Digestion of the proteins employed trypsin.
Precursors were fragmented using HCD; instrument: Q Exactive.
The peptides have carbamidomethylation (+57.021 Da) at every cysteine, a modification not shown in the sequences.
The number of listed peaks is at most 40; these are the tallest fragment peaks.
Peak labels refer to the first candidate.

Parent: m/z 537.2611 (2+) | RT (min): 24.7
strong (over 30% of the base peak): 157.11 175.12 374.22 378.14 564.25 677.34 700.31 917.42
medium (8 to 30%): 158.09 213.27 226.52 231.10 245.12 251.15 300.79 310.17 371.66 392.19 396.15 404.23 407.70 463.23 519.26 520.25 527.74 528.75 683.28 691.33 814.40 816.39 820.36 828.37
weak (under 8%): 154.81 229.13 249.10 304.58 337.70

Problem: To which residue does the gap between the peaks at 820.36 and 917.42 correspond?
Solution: A residue mass of 97.05, that of proline (P), matches the observed gap of 97.06.

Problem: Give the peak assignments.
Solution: [(175.12, "y1"), (374.22, "y3"), (245.12, "y4(2+)"), (820.36, "y7"), (917.42, "y8"), (700.31, "b6"), (828.37, "b7"), (157.11, "y1-18"), (158.09, "y1-17"), (229.13, "y2-17"), (683.28, "b6-17"), (528.75, "p-17(2+)")]

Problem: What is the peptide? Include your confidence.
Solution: RPEMADQAR
Confidence: almost certain

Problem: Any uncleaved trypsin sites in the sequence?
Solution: No, none.

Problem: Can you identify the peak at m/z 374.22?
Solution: Peak m/z 374.22 -> y3: the last 3 residues (QAR), charge 1+.

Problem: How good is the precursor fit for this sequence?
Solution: Calc. m/z 537.2615, error -0.7 ppm.

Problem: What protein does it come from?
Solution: Cytochrome P450 2D26 (Cyp2d26, P10634), residues 347 to 355 (other genes whose proteins hold it: 2).